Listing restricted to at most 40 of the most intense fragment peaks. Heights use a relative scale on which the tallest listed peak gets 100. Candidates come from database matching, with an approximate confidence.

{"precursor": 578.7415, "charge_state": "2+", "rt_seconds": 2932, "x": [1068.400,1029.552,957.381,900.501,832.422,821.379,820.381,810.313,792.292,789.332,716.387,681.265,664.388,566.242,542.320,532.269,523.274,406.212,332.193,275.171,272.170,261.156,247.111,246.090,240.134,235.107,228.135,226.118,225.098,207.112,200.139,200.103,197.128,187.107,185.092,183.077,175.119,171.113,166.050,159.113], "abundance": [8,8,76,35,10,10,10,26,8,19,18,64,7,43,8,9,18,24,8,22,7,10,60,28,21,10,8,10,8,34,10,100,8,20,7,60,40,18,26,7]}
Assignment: AQFEN(deam)C(cam)MGAK
How sure: 99%
Modifications: deamidation on N5 and carbamidomethylation on C6 | Formula: C47H73N13O17S2 | Calculated monoisotopic mass: 1155.4689 Da | Mass error: -0.4 ppm | Intensity explained: 46% | Bond coverage: 6 of 9 | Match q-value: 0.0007 | From protein: Peptide/opine/nickel uptake family ABC transporter, periplasmic substrate-binding protein (SPO2814, Q5LPN4) | Position in protein: 182-191 | Protein's organism: Ruegeria pomeroyi | Neutral mass: 1155.468 Da
Ions assigned:
275.171	y3
406.212	y4
566.242	y5
681.265	y6
810.313	y7
957.381	y8
200.103	b2
200.139	y2-H2O
183.077	b2-NH3

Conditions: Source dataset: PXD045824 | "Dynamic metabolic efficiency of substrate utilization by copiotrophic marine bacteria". Organisms in this study: Alteromonas macleodii and Ruegeria pomeroyi DSS-3. Sample conditions: strain: DSS-3; material: cells; medium: acetate. Digestion: trypsin. Spectra from Orbitrap Fusion.